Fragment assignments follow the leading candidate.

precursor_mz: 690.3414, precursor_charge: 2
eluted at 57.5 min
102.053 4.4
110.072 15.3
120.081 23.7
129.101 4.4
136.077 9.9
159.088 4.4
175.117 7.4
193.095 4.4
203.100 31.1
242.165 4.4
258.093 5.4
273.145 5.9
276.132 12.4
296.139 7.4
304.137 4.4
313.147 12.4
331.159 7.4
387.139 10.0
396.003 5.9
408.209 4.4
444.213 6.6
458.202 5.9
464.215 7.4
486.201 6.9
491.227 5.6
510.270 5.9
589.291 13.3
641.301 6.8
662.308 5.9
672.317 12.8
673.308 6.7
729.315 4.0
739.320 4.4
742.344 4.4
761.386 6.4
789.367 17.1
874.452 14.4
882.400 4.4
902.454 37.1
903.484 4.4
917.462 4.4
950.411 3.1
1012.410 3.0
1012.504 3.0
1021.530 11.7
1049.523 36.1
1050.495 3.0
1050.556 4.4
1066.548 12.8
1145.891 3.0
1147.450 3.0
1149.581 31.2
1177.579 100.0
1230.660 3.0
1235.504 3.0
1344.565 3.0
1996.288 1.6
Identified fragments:
203.100,y2 +PS
331.159,y3 +Q
789.367,b6
902.454,b7 +L
1049.523,b8 +F
1177.579,b9 +Q
589.291,b9^2
313.147,y3-18
874.452,a7
1021.530,a8
1149.581,a9
276.132,int. FQ
486.201,int. C[Carbamidomethyl]PEV
120.081,imm F
Rank 1: FRC[Carbamidomethyl]PEVLFQPS, 99%
Modifications: carbamidomethylation on C3
Chemical formula: C63H94N16O17S
Theoretical neutral mass: 1378.6704 Da
Cleavages seen: 4 of 10
Termini: one end was not made by the enzyme

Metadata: Experimental condition: organism: Hordeum vulgare; strain: Golden Promise; material: embryo; extract: phosphopeptide enrichment (HAMMOC, titania). Enzymatic digestion was performed using trypsin. Instrument: TripleTOF 5600.